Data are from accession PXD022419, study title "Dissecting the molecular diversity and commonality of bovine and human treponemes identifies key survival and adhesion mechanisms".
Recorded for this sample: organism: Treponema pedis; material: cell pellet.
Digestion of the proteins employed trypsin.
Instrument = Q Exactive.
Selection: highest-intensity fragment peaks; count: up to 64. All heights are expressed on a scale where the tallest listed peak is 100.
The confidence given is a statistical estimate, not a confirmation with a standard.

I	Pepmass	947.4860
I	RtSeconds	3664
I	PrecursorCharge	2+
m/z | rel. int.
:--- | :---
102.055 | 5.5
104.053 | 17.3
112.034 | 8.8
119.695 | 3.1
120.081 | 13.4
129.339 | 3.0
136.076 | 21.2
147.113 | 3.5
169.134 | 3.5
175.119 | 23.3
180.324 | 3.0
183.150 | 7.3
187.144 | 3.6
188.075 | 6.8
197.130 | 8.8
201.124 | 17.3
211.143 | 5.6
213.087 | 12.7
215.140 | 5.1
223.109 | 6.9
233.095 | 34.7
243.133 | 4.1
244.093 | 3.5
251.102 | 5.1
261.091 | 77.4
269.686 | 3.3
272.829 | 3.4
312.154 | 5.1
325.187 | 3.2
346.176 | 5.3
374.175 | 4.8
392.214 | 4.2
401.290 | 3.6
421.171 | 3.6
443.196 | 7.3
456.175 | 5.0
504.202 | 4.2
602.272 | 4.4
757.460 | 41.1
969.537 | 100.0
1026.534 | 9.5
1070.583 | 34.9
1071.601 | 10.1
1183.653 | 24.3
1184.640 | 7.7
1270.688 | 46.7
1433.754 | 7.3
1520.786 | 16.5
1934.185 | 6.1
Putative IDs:
  MEISYSLTPDNEIILR [high, 99%]
Formula: C83H136N20O28S; Backbone bonds with an ion: 10 of 15; Measured neutral mass: 1892.957 Da
Peak assignments: {"102.055": "imm(E)", "104.053": "imm(M)", "136.076": "imm(Y)", "175.119": "y1", "187.144": "internal LT-28", "197.130": "internal LT-18", "201.124": "internal IS", "213.087": "internal PD", "215.140": "internal LT", "223.109": "internal SY-28", "233.095": "a2", "243.133": "internal EI", "244.093": "internal NE", "251.102": "internal SY", "261.091": "b2", "346.176": "a3", "374.175": "b3", "401.290": "y3", "443.196": "b4-18", "456.175": "internal PDNE", "757.460": "y6", "969.537": "y8", "1070.583": "y9", "1183.653": "y10", "1270.688": "y11", "1433.754": "y12", "1520.786": "y13"}